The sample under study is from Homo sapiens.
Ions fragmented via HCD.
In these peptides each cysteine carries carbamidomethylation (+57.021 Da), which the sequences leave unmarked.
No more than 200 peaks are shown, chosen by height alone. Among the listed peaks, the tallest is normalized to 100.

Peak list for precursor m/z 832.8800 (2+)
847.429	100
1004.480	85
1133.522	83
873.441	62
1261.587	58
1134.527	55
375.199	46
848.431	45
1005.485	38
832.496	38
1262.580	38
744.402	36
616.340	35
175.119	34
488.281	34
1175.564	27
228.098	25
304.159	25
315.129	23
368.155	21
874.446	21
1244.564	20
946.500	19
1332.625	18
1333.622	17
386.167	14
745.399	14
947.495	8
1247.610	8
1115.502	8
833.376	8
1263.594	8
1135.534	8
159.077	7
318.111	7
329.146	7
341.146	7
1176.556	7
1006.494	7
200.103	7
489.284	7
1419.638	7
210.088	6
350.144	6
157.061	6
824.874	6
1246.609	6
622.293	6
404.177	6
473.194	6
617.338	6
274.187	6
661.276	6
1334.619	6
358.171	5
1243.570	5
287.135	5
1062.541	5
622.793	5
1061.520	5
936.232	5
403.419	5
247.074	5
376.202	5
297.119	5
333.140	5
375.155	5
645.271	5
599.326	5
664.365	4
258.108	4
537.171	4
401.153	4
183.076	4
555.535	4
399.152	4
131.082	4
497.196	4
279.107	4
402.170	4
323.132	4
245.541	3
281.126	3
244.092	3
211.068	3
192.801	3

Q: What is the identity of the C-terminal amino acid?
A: Arginine, written R.

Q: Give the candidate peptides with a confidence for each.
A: ASSSAQEMEQQLAER 99%

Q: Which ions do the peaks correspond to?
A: 175.119 -> y1 | 304.159 -> y2 | 375.199 -> y3 | 488.281 -> y4 | 616.340 -> y5 | 744.402 -> y6 | 873.441 -> y7 | 1004.480 -> y8 | 1133.522 -> y9 | 1261.587 -> y10 | 1332.625 -> y11 | 1419.638 -> y12 | 159.077 -> b2 | 333.140 -> b4 | 404.177 -> b5 | 661.276 -> b7 | 287.135 -> y2-NH3 | 358.171 -> y3-NH3 | 1115.502 -> y9-H2O | 1243.570 -> y10-H2O | 1244.564 -> y10-NH3 | 622.293 -> y10-H2O^2+ | 228.098 -> b3-H2O | 315.129 -> b4-H2O | 386.167 -> b5-H2O | 131.082 -> a2 | 200.103 -> AQ internal | 258.108 -> QE internal | 329.146 -> AQE internal | 376.202 -> y3 isotope | 489.284 -> y4 isotope | 617.338 -> y5 isotope | 622.793 -> y10-H2O^2+ isotope | 745.399 -> y6 isotope | 874.446 -> y7 isotope | 1005.485 -> y8 isotope | 1006.494 -> y8 2nd isotope | 1134.527 -> y9 isotope | 1135.534 -> y9 2nd isotope | 1262.580 -> y10 isotope | 1263.594 -> y10 2nd isotope | 1333.622 -> y11 isotope | 1334.619 -> y11 2nd isotope